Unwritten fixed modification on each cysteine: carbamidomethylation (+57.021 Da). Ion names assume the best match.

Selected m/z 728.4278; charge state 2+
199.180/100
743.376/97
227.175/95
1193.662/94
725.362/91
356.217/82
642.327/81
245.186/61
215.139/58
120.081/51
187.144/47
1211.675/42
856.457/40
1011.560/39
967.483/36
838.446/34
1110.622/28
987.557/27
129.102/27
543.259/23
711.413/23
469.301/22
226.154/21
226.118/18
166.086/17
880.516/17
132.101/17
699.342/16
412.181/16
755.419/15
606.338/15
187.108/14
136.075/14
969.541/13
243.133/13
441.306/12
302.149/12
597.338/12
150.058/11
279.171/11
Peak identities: 132.10 (y1 +L) | 245.19 (y2 +I) | 987.56 (y9) | 227.18 (b2 +LL) | 356.22 (b3 +E) | 469.30 (b4 +I) | 880.52 (b8) | 1011.56 (b9 +M) | 1110.62 (b10 +V) | 1211.68 (b11 +T) | 606.34 (b11(2+)) | 969.54 (y9-18) | 1193.66 (b11-18) | 597.34 (b11-18(2+)) | 199.18 (a2) | 441.31 (a4) | 187.14 (TI-28 internal) | 215.14 (TI internal) | 226.15 (PK internal) | 243.13 (LE internal) | 543.26 (PKGEM internal) | 642.33 (PKGEMV internal)
Leading candidate: LLEIPKGEMVTIL (0.99)
Modifications: none; Share of listed intensity explained: 63%; Bond coverage: 8 of 12; Protein match: Tight junction protein 2 (TJP2, Q9UDY2); Protein's organism: Homo sapiens; Observed mass: 1454.841 Da; Stretches of unproven order: P5-E8

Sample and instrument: The origin of the sample is Homo sapiens. Sample details: strain: HEK 293T; extract: chymotrypsin digest. The proteins were cleaved with chymotrypsin. Which instrument and fragmentation? Q Exactive and HCD.